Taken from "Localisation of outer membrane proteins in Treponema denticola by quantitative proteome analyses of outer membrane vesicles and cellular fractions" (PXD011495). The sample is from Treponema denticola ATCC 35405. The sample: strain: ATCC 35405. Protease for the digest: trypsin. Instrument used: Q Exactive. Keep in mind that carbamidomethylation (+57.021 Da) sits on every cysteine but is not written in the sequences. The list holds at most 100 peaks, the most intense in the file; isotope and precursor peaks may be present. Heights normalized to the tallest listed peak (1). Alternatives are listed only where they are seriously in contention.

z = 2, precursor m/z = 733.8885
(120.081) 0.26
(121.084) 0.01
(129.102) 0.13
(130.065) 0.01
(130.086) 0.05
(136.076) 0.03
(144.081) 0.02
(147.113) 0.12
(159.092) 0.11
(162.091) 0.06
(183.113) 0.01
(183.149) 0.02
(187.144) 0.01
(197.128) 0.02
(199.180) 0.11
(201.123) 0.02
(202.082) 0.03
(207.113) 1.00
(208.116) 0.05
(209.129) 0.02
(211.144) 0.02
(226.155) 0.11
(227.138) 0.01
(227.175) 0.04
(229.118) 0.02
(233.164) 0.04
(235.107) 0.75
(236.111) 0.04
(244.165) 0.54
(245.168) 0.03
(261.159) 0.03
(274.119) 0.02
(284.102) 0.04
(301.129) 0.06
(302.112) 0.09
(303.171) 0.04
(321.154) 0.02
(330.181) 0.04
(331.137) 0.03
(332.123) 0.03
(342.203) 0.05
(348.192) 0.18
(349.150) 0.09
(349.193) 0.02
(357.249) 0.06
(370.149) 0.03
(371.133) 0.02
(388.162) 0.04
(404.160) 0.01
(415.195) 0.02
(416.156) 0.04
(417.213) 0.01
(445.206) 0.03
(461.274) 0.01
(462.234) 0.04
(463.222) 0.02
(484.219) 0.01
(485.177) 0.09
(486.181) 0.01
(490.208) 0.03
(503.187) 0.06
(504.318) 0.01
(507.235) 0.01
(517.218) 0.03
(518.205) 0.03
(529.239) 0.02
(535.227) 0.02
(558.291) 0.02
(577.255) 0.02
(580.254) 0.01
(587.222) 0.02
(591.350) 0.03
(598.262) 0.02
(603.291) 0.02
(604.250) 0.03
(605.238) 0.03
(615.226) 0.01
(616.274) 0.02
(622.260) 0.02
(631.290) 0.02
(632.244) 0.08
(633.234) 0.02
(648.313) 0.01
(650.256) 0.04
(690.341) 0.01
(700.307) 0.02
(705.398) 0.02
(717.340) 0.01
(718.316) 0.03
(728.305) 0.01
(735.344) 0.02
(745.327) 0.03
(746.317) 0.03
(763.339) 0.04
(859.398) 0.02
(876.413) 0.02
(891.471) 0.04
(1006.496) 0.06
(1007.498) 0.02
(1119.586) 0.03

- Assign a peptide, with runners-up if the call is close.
    SFLLDWNSFIPK: 99%

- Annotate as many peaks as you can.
  207.113: a2, 235.107: b2, 244.165: y2, 120.081: Imm-F, 348.192: b3, 129.102: y1-18, 147.113: y1, 159.092: Imm-W, 226.155: y2-18, 199.180: int. LL-28, 349.150: int. NSF, 302.112: int. DW, 301.129: int. WN, 357.249: y3, 503.187: int. DWNS, 1006.496: y8, 342.203: int. LLD, 208.116: a2 M+1, 130.086: y1-17, 416.156: int. DWN, 388.162: int. WNS, 233.164: int. FL-28, 236.111: b2 M+1, 227.175: int. LL, 330.181: b3-18, 891.471: y7, 462.234: int. NSFI, 202.082: int. NS, 261.159: int. FL, 245.168: y2 M+1, 331.137: int. NSF-18, 370.149: int. WNS-18, 1119.586: y9, 591.350: y5, 274.119: int. DW-28, 705.398: y6, 229.118: int. LD, 201.123: int. LD-28, 349.193: b3 M+1, 211.144: int. IP, 535.227: int. WNSF, 558.291: b5-18, 1007.498: y8 M+1, 183.149: int. IP-28, 529.239: int. LDWN, 415.195: int. LDW, 859.398: b7-17, 504.318: y4, 121.084: Imm-F M+1, 461.274: b4, 227.138: y2-17

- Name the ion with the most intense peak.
  The signal at m/z 207.113 is annotated a2: the first 2 residues (SF), charge 1+, minus CO.

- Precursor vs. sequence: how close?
  Referenced to the computed m/z of 733.8876, the error is +1.3 ppm.